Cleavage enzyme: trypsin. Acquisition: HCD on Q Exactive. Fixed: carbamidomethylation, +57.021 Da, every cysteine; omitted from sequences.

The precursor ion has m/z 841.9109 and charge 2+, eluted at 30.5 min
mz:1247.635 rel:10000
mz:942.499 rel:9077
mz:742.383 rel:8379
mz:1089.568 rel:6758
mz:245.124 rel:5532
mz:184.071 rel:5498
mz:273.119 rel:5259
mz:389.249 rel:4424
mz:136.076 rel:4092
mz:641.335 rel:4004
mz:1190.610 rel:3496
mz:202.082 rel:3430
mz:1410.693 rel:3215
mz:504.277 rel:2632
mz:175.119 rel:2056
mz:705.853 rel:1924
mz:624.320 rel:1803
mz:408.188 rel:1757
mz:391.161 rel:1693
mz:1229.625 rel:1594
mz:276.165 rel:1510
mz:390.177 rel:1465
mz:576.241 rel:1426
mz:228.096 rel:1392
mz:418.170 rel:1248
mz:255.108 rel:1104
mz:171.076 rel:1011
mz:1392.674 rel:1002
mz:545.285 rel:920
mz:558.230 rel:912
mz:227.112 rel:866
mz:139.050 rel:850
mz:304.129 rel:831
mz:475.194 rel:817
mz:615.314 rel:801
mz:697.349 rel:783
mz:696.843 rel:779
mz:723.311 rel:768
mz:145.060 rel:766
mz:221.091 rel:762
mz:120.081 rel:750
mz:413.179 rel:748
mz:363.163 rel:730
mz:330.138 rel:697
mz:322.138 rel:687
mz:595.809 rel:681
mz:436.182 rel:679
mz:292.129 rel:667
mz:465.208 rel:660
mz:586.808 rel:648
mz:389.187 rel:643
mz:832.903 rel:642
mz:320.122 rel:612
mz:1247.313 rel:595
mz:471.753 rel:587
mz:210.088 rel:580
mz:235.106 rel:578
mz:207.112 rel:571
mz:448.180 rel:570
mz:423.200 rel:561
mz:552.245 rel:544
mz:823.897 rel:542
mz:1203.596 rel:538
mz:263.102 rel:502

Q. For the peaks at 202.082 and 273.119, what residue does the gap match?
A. The step is 71.037; alanine (A) has residue mass 71.037 and matches it.

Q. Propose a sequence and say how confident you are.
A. GSGAYGTFTVTHDITR, high

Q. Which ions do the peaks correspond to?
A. 120.081 imm F; 136.076 imm Y; 145.060 b2; 175.119 y1; 184.071 b3-H2O; 202.082 b3; 207.112 internal-AY-CO; 221.091 internal-YG; 235.106 internal-AY; 245.124 a4; 255.108 b4-H2O; 273.119 b4; 276.165 y2; 292.129 internal-GAY; 304.129 internal-YGT-H2O; 322.138 internal-YGT; 389.249 y3; 408.188 a5; 418.170 b5-H2O; 436.182 b5; 471.753 y8²⁺; 475.194 b6-H2O; 504.277 y4; 545.285 y9²⁺; 576.241 b7-H2O; 586.808 y10-H2O²⁺; 595.809 y10²⁺; 615.314 y11-H2O²⁺; 624.320 y11²⁺; 641.335 y5; 696.843 y12-H2O²⁺; 697.349 y12-H2O²⁺ iso1; 705.853 y12²⁺; 723.311 b8-H2O; 742.383 y6; 832.903 prec-H2O²⁺; 942.499 y8; 1089.568 y9; 1190.610 y10; 1229.625 y11-H2O; 1247.635 y11; 1410.693 y12

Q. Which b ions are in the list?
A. b2, b3, b4 and b5.

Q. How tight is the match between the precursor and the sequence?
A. The mass error is +0.7 ppm, as the calculated m/z is 841.9103.